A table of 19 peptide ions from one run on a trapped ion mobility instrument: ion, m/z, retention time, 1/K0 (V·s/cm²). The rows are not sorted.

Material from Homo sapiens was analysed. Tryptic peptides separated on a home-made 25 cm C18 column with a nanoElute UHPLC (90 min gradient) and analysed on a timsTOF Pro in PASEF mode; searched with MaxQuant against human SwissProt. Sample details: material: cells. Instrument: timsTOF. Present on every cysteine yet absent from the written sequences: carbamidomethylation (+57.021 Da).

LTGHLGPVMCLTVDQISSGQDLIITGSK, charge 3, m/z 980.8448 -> 1/K0 1.066, RT 75.5 min
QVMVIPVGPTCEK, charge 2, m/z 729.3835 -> 1/K0 1.014, RT 47.9 min
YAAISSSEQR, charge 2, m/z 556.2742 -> 1/K0 0.886, RT 10.6 min
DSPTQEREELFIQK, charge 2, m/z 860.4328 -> 1/K0 1.101, RT 33.0 min
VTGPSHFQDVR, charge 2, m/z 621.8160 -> 1/K0 0.953, RT 14.3 min
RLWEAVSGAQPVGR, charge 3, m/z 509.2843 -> 1/K0 0.841, RT 32.1 min
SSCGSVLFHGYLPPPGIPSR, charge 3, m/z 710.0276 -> 1/K0 0.900, RT 58.9 min
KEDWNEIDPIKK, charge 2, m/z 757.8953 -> 1/K0 1.022, RT 29.5 min
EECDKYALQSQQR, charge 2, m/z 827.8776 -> 1/K0 1.045, RT 10.8 min
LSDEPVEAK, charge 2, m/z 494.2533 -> 1/K0 0.845, RT 11.9 min
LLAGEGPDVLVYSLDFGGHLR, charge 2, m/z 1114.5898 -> 1/K0 1.282, RT 80.7 min
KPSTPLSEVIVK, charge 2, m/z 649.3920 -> 1/K0 0.962, RT 34.3 min
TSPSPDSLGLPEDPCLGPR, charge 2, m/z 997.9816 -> 1/K0 1.196, RT 55.2 min
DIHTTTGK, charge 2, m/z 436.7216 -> 1/K0 0.784, RT 7.0 min
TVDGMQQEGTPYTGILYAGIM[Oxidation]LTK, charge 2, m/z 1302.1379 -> 1/K0 1.344, RT 79.6 min
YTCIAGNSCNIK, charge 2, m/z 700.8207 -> 1/K0 0.999, RT 18.3 min
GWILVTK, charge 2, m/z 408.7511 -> 1/K0 0.777, RT 46.4 min
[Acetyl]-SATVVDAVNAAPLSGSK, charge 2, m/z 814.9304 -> 1/K0 1.121, RT 58.2 min
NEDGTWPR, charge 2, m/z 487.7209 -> 1/K0 0.814, RT 16.3 min